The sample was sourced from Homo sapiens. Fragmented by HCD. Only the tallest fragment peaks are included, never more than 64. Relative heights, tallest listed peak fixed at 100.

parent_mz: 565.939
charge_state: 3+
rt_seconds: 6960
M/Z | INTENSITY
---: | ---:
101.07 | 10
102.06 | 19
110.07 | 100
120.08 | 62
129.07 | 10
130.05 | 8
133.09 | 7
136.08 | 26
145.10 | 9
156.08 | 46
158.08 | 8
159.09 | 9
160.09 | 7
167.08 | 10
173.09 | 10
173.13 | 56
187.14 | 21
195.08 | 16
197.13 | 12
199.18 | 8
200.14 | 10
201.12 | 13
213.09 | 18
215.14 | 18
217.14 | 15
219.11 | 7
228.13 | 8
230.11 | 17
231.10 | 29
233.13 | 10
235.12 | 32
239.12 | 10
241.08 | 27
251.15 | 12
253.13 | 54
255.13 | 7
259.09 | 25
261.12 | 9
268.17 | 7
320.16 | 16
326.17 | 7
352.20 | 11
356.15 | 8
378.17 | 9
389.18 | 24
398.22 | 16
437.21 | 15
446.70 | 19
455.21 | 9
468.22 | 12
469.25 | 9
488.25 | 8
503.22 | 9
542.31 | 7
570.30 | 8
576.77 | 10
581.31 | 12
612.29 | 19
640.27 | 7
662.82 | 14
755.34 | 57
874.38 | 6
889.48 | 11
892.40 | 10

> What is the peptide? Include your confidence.
EELTAFLHPEEFPH, 99%

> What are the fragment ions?
a1 (102.06), imm H (110.07), imm F (120.08), int(TA-28) (145.10), y1 (156.08), int(TA) (173.09), int(LT-28) (187.14), int(LT-18) (197.13), int(LT) (215.14), int(AF) (219.11), a2 (231.10), y2-18 (235.12), b2-18 (241.08), int(LH) (251.15), y2 (253.13), b2 (259.09), int(TAF) (320.16), int(PEE) (356.15), y6^2 (378.17), int(FLH) (398.22), y7^2 (446.70), b4-18 (455.21), int(AFLH) (469.25), y9^2 (576.77), y10^2 (612.29), y5-18 (640.27), y11^2 (662.82), y6 (755.34), y7-18 (874.38), y7 (892.40)

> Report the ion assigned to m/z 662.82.
m/z 662.82 is y11^2: the last 11 residues (TAFLHPEEFPH), charge 2+.

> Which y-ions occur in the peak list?
y1, y2, y6, y7, y9, y10 and y11.

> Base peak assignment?
The peak at m/z 110.07 comes from imm H, that is, the immonium ion of histidine.